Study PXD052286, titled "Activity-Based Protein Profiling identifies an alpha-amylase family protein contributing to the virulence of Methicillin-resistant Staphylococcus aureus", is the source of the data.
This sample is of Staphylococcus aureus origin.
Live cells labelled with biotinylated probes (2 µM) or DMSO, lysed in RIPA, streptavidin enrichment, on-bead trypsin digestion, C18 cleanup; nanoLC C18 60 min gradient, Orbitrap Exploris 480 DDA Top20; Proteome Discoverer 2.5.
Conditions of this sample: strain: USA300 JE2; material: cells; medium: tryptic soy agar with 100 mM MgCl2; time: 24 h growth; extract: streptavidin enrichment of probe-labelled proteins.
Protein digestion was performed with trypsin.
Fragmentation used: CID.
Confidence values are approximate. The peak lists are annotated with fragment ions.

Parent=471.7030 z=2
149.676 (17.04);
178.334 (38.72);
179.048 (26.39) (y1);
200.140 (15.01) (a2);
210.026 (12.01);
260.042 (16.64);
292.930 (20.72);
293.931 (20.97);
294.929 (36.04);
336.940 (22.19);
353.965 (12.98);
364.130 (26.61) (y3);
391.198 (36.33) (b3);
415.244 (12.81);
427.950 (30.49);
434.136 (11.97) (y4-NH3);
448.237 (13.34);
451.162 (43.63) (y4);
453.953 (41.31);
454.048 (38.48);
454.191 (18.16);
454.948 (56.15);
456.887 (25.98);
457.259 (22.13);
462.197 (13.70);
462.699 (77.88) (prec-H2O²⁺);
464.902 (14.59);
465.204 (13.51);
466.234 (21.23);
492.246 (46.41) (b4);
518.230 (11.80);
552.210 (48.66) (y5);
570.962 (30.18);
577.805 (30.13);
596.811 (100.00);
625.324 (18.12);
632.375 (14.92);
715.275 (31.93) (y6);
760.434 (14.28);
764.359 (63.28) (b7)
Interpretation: NLYTSGQC(cam)
Certainty: 0.98
Alternatives: none in contention
PTMs: carbamidomethylation on C8; Calculated monoisotopic mass: 941.3913 Da; Mass error: +0.2 ppm; Share of listed intensity explained: 37%; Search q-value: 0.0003; Observed mass: 941.391 Da; Specificity: one end was not made by the enzyme; Residues the ladder does not order: N1-L2, G6-Q7